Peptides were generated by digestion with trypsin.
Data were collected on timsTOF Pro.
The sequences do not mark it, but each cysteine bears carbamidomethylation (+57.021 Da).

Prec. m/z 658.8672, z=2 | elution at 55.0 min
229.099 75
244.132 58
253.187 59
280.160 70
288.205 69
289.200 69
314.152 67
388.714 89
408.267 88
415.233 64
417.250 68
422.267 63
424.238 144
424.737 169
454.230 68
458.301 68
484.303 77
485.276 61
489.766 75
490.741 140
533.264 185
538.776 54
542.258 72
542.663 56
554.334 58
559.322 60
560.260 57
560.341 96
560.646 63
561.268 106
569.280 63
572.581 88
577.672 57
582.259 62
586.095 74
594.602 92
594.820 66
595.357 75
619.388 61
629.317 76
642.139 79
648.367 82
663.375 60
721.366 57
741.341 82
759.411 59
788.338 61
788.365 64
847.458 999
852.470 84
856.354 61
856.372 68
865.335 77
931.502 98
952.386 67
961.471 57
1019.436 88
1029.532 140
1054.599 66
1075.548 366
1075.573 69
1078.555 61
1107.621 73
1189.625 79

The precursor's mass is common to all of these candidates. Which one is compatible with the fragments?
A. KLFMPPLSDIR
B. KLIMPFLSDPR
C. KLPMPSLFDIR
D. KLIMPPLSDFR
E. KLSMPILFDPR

C, peptide KLPMPSLFDIR.

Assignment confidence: secure
Annotated peaks: y7 (847.458) | y9 (1075.548) | y4-NH3 (533.264) | y7++ (424.238) | b9 (1029.532) | y10++ (594.820) | y7-H2O++ (415.233) | y5 (663.375) | y8-NH3 (961.471)